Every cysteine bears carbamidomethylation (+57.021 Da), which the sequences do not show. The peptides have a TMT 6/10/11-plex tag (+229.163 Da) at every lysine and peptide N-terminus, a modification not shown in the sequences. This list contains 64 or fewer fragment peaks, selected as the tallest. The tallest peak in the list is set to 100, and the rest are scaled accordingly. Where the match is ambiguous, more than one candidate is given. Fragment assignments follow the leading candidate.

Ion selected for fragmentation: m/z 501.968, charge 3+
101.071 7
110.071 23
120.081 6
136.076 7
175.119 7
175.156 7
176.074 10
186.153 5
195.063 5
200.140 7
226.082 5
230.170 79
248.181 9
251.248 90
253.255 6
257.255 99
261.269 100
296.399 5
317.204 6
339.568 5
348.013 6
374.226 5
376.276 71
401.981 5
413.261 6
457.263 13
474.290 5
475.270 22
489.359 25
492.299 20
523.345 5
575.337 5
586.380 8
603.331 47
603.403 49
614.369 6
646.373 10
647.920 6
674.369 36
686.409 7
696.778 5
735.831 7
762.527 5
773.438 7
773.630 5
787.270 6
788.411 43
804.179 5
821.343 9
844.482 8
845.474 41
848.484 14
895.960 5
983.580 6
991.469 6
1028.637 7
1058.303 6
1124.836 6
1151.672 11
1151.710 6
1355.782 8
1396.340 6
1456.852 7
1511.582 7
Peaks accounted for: 376.276 y1 | 489.359 y2 | 603.403 y3 | 374.226 b2 | 475.270 b3 | 603.331 b4 | 674.369 b5 | 788.411 b6 | 586.380 y3-NH3 | 457.263 b3-H2O | 575.337 a4 | 646.373 a5 | 101.071 Imm-Q | 230.170 whole tag
First choice: GSTQANINLK (confidence 99%)
Theoretical neutral mass: 1502.8822 Da | Bonds covered: 8 of 9 | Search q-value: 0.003 | From protein: Limbic system-associated membrane protein (MGAL_10B066282, A0A8B6F200) | Precursor neutral mass: 1502.882 Da

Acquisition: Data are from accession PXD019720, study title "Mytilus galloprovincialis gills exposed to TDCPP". The sample analysed here came from Mytilus galloprovincialis. Sample conditions: run type: fraction series; material: gills; mixed conditions: control, solvent control (acetone) and TDCPP 10 µg/L at 7 and 28 days; extract: high pH reversed-phase peptide fraction; fraction: fraction 6. Peptides were produced with trypsin as the protease. MS instrument: LTQ Orbitrap Elite.